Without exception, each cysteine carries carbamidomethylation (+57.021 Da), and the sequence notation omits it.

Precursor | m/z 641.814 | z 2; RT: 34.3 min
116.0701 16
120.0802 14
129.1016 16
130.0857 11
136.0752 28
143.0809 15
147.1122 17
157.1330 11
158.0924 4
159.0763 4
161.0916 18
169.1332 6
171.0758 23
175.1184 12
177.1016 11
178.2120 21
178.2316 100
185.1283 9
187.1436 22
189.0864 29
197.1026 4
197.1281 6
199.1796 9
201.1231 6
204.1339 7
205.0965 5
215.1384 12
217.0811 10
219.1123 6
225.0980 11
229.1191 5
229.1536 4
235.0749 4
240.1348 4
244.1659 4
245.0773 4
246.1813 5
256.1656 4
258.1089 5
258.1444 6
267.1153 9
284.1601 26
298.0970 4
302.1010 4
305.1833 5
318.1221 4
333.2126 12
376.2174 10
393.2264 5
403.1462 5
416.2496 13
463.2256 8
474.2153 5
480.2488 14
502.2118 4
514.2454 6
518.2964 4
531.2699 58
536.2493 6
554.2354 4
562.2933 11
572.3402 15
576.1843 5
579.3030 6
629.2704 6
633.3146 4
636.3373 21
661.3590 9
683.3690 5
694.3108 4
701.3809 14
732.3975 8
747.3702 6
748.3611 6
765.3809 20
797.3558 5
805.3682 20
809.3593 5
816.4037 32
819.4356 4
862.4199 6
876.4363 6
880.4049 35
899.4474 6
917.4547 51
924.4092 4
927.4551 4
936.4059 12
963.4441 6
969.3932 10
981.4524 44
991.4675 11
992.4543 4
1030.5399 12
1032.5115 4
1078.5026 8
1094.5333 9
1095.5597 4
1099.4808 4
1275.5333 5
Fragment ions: y1 at 147.1122; y2 at 246.1813; y3 at 333.2126; y4 at 480.2488; y6 at 636.3373; y7 at 765.3809; y8 at 880.4049; y9 at 981.4524; y10 at 1094.5333; b2 at 189.0864; y1-H2O at 129.1016; y1-NH3 at 130.0857; y2-NH3 at 229.1536; y4-CH4SO at 416.2496; y4-NH3 at 463.2256; y5-NH3 at 562.2933; y6-CH4SO at 572.3402; y7-CH4SO at 701.3809; y7-H2O at 747.3702; y8-CH4SO at 816.4037; y9-CH4SO at 917.4547; y9-H2O at 963.4441; y10-CH4SO at 1030.5399; b2-H2O at 171.0758; b3-H2O at 284.1601; b6-H2O at 629.2704; a2 at 161.0916; TDEG internal at 403.1462
Rank 1: STLTDEGVM(ox)SVK (high)
Molecular formula: C52H91N13O22S
Calculated monoisotopic mass: 1281.6122 Da
Share of listed intensity explained: 42%
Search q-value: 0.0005
Neutral mass: 1281.613 Da
Cleavage: one end was not made by the enzyme
Stretches of unproven order: S1-T2, G7-V8

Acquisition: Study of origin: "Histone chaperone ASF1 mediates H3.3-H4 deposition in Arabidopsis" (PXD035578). Organism of origin: Arabidopsis thaliana. Conditions of this sample: strain: Col-0; method: IP-MS, 140 min gradient, Orbitrap. Enzyme used for proteolysis: trypsin. The data were collected using HCD fragmentation.